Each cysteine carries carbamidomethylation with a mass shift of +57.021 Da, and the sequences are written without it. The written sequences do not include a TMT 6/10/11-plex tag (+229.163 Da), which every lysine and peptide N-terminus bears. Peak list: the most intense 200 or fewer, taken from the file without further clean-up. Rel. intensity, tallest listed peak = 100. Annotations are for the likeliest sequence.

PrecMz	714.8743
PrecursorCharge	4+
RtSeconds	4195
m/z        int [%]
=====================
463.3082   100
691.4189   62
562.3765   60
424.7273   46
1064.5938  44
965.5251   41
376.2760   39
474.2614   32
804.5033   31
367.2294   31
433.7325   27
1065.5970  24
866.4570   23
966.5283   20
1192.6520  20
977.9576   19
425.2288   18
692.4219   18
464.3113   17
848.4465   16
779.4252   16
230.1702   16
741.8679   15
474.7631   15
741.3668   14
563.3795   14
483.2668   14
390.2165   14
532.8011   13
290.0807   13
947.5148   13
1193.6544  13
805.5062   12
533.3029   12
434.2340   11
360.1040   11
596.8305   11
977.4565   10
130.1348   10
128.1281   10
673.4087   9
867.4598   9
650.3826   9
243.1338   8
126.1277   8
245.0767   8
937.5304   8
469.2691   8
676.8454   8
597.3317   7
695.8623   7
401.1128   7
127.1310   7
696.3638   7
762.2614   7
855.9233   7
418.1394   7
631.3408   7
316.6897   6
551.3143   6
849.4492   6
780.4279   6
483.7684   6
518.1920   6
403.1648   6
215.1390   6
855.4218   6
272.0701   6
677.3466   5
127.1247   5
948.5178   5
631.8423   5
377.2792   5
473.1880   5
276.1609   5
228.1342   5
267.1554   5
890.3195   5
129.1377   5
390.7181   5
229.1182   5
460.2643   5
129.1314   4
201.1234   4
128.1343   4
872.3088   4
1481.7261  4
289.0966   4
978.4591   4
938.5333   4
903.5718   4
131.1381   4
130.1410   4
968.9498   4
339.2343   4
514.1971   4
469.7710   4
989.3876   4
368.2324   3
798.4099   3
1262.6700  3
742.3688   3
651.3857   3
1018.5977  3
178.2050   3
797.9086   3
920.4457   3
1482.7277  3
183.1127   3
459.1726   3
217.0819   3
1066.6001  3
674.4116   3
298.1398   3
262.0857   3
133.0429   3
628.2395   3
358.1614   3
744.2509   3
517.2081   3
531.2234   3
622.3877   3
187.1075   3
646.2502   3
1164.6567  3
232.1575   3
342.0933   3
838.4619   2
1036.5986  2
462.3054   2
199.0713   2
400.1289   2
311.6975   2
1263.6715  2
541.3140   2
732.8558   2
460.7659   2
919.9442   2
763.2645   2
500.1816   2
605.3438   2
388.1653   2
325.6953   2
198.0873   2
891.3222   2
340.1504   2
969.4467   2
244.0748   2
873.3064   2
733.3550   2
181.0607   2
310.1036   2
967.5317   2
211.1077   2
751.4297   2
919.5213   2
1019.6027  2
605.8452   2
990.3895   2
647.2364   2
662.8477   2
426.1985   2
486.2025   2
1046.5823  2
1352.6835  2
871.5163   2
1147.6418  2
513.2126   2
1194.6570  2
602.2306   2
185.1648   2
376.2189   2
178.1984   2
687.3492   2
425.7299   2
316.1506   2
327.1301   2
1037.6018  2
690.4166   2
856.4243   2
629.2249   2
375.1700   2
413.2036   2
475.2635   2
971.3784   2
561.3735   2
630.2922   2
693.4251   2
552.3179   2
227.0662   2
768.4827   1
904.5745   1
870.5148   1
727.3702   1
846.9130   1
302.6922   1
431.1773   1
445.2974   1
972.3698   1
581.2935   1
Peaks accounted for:
  126.1277 reporter ion
  127.1247 reporter ion
  127.1310 reporter ion
  128.1281 reporter ion
  128.1343 reporter ion
  129.1314 reporter ion
  129.1377 reporter ion
  130.1348 reporter ion
  130.1410 reporter ion
  131.1381 reporter ion
  133.0429 imm. C(cam)
  187.1075 internal SV
  199.0713 internal ES-H2O
  201.1234 internal VE-CO
  211.1077 internal VE-H2O
  215.1390 internal EI-CO
  217.0819 internal ES
  227.0662 internal DE-H2O
  228.1342 internal VQ
  229.1182 internal VE
  230.1702 tag ion
  232.1575 y2 2+
  243.1338 internal EI
  245.0767 internal DE
  262.0857 internal CE-CO
  267.1554 b3-H2O 2+
  272.0701 internal CE-H2O
  276.1609 b3 2+
  289.0966 internal QC
  290.0807 internal CE
  298.1398 internal SVE-H2O
  316.1506 internal SVE
  316.6897 b4-H2O 2+
  325.6953 b4 2+
  339.2343 a1
  340.1504 internal EID-H2O
  342.0933 internal DED-H2O
  358.1614 internal EID
  360.1040 internal DED
  367.2294 b1
  368.2324 b1 isotope
  376.2760 y1
  377.2792 y1 isotope
  388.1653 internal VQC
  390.2165 b5 2+
  390.7181 b5 2+ isotope
  400.1289 internal QCE-H2O
  403.1648 internal CEI
  413.2036 internal PSVE
  418.1394 internal QCE
  424.7273 b6-H2O 2+
  425.2288 b6-H2O 2+ isotope
  425.7299 b6-H2O 2+ 2nd isotope
  433.7325 b6 2+
  434.2340 b6 2+ isotope
  445.2974 y2-H2O
  459.1726 internal DEDV
  463.3082 y2
  464.3113 y2 isotope
  473.1880 internal IDED
  474.2614 b7-H2O 2+
  474.7631 b7-H2O 2+ isotope
  475.2635 b7-H2O 2+ 2nd isotope
  483.2668 b7 2+
  483.7684 b7 2+ isotope
  517.2081 internal VQCE
  518.1920 internal CEID
  531.2234 internal QCEI
  532.8011 b8 2+
  533.3029 b8 2+ isotope
  551.3143 b3
  552.3179 b3 isotope
  562.3765 y3
  563.3795 y3 isotope
  596.8305 b9 2+
  597.3317 b9 2+ isotope
  622.3877 a4
  650.3826 b4
  651.3857 b4 isotope
  673.4087 y4-H2O
  674.4116 y4-H2O isotope
  676.8454 b10 2+
  677.3466 b10 2+ isotope
  691.4189 y4
  692.4219 y4 isotope
  693.4251 y4 2nd isotope
  732.8558 b11-NH3 2+
  733.3550 b11-NH3 2+ isotope
  741.3668 b11 2+
  741.8679 b11 2+ isotope
  742.3688 b11 2+ 2nd isotope
  751.4297 a5
  779.4252 b5
  780.4279 b5 isotope
  797.9086 b12 2+
  798.4099 b12 2+ isotope
  804.5033 y5
  805.5062 y5 isotope
  838.4619 a6
  846.9130 b13-NH3 2+
  848.4465 b6-H2O
  849.4492 b6-H2O isotope
  855.4218 b13 2+
  855.9233 b13 2+ isotope
  856.4243 b13 2+ 2nd isotope
  866.4570 b6
  867.4598 b6 isotope
  903.5718 y6
  904.5745 y6 isotope
  919.9442 b14 2+
  920.4457 b14 2+ isotope
  937.5304 a7
  938.5333 a7 isotope
  947.5148 b7-H2O
  948.5178 b7-H2O isotope
  965.5251 b7
  966.5283 b7 isotope
  967.5317 b7 2nd isotope
  968.9498 b15-NH3 2+
  969.4467 b15-NH3 2+ isotope
  977.4565 b15 2+
  977.9576 b15 2+ isotope
  978.4591 b15 2+ 2nd isotope
  1018.5977 y7
  1019.6027 y7 isotope
  1036.5986 a8
  1037.6018 a8 isotope
  1046.5823 b8-H2O
  1064.5938 b8
  1065.5970 b8 isotope
  1066.6001 b8 2nd isotope
  1147.6418 y8
  1164.6567 a9
  1192.6520 b9
  1193.6544 b9 isotope
  1194.6570 b9 2nd isotope
  1262.6700 y9
  1263.6715 y9 isotope
  1352.6835 b10
  1481.7261 b11
  1482.7277 b11 isotope
Best candidate: HPSVESVVQCEIDEDVIEVSK [0.99]
Mods: only the fixed ones | Molecular formula: C117[13C]8H204N28[15N]2O43S | Explained intensity: 89% | Cleavages seen: 19 of 20 | Source protein: Spermidine synthase (Srm, Q64674)

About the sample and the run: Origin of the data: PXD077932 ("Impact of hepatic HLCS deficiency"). Sample from Mus musculus. The peptides come from proteins digested with trypsin. For these measurements the instrument was Orbitrap Fusion Lumos and fragmentation was done by HCD.